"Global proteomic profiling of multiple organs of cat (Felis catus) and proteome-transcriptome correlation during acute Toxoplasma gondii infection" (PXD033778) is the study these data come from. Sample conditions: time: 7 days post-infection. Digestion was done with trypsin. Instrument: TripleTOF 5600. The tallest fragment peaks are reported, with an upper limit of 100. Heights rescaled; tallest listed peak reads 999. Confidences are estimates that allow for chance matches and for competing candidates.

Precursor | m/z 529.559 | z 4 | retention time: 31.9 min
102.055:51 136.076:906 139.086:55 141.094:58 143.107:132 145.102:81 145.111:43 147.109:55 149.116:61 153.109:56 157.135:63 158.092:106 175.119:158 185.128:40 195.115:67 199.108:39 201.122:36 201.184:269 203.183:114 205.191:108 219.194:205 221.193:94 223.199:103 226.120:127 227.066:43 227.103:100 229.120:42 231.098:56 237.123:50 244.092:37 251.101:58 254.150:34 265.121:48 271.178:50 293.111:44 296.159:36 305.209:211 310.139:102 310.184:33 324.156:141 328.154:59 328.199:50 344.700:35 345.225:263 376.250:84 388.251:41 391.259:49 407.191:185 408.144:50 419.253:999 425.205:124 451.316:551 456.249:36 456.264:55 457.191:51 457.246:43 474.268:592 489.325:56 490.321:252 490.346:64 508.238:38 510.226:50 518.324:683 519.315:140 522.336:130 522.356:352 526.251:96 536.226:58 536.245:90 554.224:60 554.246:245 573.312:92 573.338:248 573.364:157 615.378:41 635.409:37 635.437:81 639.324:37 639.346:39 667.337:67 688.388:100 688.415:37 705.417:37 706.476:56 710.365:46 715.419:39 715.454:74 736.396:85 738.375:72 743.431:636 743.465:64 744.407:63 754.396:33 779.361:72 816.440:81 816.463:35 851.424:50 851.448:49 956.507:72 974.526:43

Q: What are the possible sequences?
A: [+304.2054]-NVPQPPETEIALAK[+304.2054], near certain, 99%

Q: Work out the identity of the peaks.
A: 102.055 immonium E, 324.156 int(PPE), 345.225 y4-NH3++, 391.259 a1, 419.253 b1, 425.205 int(PPET), 451.316 y1, 457.191 int(PETE), 490.321 a2, 518.324 b2, 522.356 y2, 554.246 int(PPETE), 615.378 b3, 635.437 y3, 706.476 y4, 743.431 b4

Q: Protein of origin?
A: Microtubule-associated protein (MAP4, A0ABI8AQJ9), residues 524 to 537.

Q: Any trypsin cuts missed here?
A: Missed sites: 0.